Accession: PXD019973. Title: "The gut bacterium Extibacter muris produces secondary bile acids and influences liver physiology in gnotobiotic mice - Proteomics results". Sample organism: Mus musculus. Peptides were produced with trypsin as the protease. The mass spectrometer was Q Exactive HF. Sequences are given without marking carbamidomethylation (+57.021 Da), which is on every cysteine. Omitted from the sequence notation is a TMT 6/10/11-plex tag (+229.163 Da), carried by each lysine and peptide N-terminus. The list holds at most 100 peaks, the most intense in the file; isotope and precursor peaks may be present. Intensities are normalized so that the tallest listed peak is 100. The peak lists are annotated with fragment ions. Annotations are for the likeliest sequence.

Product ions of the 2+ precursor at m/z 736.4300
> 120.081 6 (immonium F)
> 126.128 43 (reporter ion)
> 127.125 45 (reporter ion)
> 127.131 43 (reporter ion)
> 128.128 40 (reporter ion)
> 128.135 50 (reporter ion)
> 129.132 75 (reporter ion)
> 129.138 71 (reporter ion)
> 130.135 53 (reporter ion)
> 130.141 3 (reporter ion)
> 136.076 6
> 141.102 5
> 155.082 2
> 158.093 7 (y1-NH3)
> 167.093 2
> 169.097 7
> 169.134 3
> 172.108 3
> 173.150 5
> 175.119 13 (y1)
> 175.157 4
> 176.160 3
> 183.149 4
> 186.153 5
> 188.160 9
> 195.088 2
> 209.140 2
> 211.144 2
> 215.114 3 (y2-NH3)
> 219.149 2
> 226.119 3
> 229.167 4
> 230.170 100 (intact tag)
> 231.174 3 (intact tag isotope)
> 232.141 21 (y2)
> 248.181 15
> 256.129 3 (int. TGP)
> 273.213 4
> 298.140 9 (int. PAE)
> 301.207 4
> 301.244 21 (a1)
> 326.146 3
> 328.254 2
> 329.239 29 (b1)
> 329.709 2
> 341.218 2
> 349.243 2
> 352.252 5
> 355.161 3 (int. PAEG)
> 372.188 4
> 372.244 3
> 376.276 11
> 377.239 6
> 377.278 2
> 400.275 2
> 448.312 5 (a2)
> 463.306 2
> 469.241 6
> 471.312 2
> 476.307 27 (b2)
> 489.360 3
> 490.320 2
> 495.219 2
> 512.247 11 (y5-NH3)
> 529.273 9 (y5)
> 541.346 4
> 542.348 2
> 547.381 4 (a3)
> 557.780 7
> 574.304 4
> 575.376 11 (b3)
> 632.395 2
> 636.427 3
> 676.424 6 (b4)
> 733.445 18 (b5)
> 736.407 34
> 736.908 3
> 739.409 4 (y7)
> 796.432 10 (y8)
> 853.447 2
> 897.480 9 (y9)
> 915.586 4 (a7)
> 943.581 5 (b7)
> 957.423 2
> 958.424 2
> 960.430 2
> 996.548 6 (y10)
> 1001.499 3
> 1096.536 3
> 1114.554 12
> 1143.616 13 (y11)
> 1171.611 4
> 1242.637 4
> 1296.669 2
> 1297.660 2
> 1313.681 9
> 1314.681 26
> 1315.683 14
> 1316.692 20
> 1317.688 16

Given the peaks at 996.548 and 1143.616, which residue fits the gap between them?
Difference 147.068, in line with phenylalanine (F) (residue mass 147.068).

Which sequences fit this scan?
VFVTGPLPAEGR - 0.99

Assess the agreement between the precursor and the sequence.
The calculated m/z equals 736.4272; accordingly, the error equals +3.9 ppm.

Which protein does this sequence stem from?
Glyoxylate reductase/hydroxypyruvate reductase (Grhpr, Q91Z53), residues 9 to 20.

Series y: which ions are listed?
y1, y2, y5, y7, y8, y9, y10 and y11.

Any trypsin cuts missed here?
No, none.